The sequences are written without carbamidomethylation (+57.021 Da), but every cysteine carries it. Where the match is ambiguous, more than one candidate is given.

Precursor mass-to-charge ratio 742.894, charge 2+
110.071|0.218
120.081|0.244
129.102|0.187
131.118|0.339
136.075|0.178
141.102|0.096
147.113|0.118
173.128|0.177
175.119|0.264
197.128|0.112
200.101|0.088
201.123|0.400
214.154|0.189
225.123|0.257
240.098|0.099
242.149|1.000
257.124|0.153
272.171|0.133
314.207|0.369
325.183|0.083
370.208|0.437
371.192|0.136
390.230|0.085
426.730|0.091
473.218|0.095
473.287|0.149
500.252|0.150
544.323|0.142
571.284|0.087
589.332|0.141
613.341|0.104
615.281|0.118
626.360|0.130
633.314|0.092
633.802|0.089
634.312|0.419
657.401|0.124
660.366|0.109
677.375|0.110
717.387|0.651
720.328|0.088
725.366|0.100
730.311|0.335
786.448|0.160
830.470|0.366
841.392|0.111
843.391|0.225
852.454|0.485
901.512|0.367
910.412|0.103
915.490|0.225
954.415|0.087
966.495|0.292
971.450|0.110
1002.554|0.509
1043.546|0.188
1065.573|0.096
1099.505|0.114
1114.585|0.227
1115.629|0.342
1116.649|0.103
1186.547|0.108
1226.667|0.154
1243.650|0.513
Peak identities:
175.12,y1 +R
473.29,y4 +GLQ
544.32,y5 +A
657.40,y6 +L
786.45,y7 +E
915.49,y8 +E
1043.55,y9 +Q
1114.59,y10 +A
242.15,b2 +LQ
371.19,b3 +E
225.12,b2-NH3
214.15,a2
Ranked matches:
#1 LQEAQEELAGLQR - 90%
Mods: none | Chemical formula: C62H105N19O23 | Monoisotopic mass: 1483.7631 Da | Bonds covered: 9 of 12 | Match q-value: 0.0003 | Protein: CAP-Gly domain-containing linker protein 2 (CLIP2, Q9UDT6) | Protein positions: 689-701 | Species: Homo sapiens | Order not fixed by the main ion series: L1-Q2, G10-Q12
Likely also present: IQQLTALGAAQATAK, charge 2, m/z 742.92; its peaks: y1 147.11, b3 370.21, y6 589.33, y7 660.37, y8 717.39, y9 830.47, y10 901.51, y11 1002.55

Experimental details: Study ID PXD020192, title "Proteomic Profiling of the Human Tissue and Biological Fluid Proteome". Sample species: Homo sapiens. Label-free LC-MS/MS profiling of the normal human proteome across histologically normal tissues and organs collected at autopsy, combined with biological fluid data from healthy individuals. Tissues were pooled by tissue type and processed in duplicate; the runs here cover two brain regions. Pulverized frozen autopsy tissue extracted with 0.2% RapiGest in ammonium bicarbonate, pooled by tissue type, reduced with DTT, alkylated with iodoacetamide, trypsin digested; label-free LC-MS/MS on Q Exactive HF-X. Conditions of this sample: material: medulla oblongata; clinical group: normal. The proteins were cleaved with trypsin. Frag. method: HCD.